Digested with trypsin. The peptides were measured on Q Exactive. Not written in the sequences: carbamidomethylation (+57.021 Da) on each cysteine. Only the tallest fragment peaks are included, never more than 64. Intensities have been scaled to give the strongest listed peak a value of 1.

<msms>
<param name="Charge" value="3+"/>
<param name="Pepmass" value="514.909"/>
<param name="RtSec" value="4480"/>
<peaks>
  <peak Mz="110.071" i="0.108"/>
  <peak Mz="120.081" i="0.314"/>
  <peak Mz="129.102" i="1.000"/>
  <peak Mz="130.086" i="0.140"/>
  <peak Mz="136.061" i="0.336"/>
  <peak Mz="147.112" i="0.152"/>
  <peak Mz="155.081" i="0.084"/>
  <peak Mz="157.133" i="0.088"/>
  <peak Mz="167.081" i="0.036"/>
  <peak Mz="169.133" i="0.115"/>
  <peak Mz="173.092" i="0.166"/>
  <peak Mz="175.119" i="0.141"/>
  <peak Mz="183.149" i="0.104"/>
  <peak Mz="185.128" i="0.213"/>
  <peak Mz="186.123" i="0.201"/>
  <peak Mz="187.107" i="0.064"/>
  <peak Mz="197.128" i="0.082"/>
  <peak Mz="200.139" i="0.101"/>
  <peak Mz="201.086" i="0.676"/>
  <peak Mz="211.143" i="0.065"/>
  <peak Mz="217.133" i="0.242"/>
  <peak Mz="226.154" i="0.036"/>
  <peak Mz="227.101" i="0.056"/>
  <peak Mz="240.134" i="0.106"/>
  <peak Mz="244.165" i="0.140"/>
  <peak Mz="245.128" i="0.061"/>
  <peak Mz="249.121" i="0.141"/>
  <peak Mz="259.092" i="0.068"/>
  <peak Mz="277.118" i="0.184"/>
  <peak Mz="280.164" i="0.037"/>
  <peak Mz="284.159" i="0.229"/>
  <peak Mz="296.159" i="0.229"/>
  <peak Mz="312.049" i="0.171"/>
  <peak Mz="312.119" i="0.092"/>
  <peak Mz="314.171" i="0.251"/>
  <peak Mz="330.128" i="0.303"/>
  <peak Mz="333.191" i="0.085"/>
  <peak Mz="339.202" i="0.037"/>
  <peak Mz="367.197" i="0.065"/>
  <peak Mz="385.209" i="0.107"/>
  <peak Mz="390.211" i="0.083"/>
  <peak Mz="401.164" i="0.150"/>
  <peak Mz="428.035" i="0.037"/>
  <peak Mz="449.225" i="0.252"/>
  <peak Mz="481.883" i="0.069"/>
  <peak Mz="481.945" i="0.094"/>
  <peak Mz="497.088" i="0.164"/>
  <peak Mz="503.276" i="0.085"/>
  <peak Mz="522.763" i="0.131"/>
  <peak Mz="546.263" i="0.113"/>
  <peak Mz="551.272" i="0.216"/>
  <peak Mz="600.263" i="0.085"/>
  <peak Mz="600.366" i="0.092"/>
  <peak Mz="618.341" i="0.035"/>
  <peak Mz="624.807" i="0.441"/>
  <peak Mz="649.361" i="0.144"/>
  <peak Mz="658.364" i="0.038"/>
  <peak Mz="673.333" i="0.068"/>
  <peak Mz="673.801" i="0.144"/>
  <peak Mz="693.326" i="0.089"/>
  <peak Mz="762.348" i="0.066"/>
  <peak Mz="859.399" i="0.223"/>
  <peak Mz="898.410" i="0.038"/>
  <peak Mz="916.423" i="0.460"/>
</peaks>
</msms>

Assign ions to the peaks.
916.423 y8-H3PO4
624.807 y11-H3PO4^2+
120.081 imm. F
859.399 y7-H3PO4
551.272 y10-H3PO4^2+
673.801 y11^2+
175.119 y1
522.763 y9-H3PO4^2+
169.133 a2
546.263 y4
693.326 y5
333.191 b7-H2O^2+
600.263 y10^2+
390.211 int. FGKG
197.128 b2
481.883 y12^3+
673.333 y12-H3PO4^2+
762.348 y6-H3PO4

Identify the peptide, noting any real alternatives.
{"VPFGKGPS(ph)FNQER": "99%"}